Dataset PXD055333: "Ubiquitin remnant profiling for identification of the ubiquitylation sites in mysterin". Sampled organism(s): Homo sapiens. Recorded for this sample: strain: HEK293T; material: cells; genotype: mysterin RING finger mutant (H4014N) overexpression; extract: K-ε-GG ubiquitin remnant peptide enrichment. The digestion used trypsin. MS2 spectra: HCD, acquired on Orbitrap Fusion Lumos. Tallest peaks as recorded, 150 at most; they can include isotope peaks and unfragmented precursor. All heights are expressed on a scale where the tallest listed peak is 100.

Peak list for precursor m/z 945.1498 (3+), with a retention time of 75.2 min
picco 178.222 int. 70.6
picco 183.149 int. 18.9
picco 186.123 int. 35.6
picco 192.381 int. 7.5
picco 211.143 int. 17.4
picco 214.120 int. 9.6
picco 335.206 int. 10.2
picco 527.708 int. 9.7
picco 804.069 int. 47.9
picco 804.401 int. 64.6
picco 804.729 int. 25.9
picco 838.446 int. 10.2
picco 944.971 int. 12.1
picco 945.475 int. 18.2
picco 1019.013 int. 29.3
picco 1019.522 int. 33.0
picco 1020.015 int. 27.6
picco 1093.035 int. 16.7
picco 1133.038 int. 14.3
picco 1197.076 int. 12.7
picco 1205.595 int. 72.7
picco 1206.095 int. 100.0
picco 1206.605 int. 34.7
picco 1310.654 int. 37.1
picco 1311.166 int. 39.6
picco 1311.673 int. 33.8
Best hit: NVPLPEFPEHPFQEEHLK[GG]QLYK [possible, 55%]; else NVPLPEFPEHPFQEEHLKQLYK[GG] [unlikely, 5%]
Localization is not certain.
Precursor neutral mass: 2832.428 Da
Peak assignments (top candidate): int PL-CO 183.149 | a2 186.123 | int PL 211.143 | b2 214.120 | y15++ 1019.013 | y15++ M+1 1019.522 | y15++ M+2 1020.015 | b18-H2O++ 1133.038 | b19-H2O++ 1197.076 | y18++ 1205.595 | y18++ M+1 1206.095 | y18++ M+2 1206.605 | y20++ 1310.654 | y20++ M+1 1311.166 | y20++ M+2 1311.673